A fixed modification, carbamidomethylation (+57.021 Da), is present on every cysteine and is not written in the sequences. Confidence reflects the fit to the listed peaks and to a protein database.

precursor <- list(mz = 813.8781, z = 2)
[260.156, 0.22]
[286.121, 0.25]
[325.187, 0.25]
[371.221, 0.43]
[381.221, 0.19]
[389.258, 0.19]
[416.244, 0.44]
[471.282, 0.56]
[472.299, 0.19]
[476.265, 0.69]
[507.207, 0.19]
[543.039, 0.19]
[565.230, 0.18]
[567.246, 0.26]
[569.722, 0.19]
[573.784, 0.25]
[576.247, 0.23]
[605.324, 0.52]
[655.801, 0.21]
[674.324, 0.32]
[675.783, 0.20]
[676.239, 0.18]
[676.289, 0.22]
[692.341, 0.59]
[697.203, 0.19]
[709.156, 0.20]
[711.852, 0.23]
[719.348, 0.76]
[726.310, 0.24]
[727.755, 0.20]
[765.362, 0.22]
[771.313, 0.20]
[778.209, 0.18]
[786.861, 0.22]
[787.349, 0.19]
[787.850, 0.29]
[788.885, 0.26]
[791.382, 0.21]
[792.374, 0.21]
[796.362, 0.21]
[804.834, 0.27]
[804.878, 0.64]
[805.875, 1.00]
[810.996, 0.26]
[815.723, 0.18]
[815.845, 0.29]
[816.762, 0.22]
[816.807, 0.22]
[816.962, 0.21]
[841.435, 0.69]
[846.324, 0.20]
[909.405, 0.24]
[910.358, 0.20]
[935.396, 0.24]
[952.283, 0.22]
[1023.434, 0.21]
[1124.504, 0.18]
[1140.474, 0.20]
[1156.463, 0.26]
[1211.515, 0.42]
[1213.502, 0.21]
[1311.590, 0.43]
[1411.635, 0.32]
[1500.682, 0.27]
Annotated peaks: y4 at 476.265, y5 at 605.324, y6 at 692.341, y9 at 1023.434, y10 at 1124.504, y11 at 1211.515, y12++ at 655.801, y13 at 1411.635, b4 at 416.244, b7 at 719.348, b11++ at 576.247, y6-H2O at 674.324, b11-H2O++ at 567.246, parent-H2O++ at 804.878
Suggested sequence: KSTVSTDSESELESK
Match confidence: almost certain
Precursor mass error: -13.2 ppm | Bond coverage: 9 of 14 | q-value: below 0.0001 | Order taken from the database: K1-S2, S8-E9, L12-K15

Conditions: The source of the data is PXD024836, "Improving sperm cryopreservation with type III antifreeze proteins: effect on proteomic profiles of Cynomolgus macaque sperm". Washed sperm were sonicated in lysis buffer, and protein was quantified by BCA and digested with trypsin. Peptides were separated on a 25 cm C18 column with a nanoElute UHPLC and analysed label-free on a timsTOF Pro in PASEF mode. Peptides were generated by digestion with trypsin. These spectra were measured on timsTOF Pro.